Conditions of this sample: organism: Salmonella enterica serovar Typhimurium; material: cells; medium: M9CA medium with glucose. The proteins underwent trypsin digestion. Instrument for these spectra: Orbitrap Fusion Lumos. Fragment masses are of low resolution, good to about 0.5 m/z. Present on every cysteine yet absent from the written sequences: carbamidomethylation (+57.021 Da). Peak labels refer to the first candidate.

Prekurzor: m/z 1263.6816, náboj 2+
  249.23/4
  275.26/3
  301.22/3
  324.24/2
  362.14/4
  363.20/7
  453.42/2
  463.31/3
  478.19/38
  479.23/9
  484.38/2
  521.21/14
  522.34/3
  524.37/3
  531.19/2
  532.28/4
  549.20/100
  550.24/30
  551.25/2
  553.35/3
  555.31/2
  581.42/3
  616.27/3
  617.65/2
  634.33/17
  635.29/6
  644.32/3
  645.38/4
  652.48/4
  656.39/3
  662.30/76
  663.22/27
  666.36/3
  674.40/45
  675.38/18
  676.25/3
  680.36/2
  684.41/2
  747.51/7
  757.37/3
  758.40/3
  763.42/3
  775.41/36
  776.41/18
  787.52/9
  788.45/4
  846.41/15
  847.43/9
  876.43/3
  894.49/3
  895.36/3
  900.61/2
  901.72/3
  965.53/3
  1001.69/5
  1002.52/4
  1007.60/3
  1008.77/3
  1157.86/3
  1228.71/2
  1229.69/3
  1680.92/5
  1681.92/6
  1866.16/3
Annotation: y3 = 275.26; y4 = 362.14; y5 = 463.31; y7 = 674.40; y8 = 787.52; y9 = 900.61; y10 = 1001.69; y13 = 1228.71; y17 = 1680.92; b2 = 249.23; b3 = 363.20; b4 = 478.19; b5 = 549.20; b6 = 662.30; b7 = 775.41; b8 = 846.41; b15++ = 763.42; y7-H2O = 656.39; b5-H2O = 531.19; b5-NH3 = 532.28; b6-H2O = 644.32; b6-NH3 = 645.38; b7-H2O = 757.37; b7-NH3 = 758.40; a5 = 521.21; a6 = 634.33; a7 = 747.51; b4 iso1 = 479.23; b5 iso1 = 550.24; b6 iso1 = 663.22; y7 iso1 = 675.38; b7 iso1 = 776.41; y8 iso1 = 788.45; b8 iso1 = 847.43; y17 iso1 = 1681.92
Assignment: (-17.03)-QHNDAILAPLIEAGVTLLPNTSGAK - 0.99
PTMs: cyclisation to pyroglutamate on the N-terminus; Theoretical neutral mass: 2525.3490 Da; Error: -0.1 ppm; Intensity explained: 86%; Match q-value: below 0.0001; Order not shown by the fragments: Q1-H2, P9-E12, A13-V15, P19-N20, G23-K25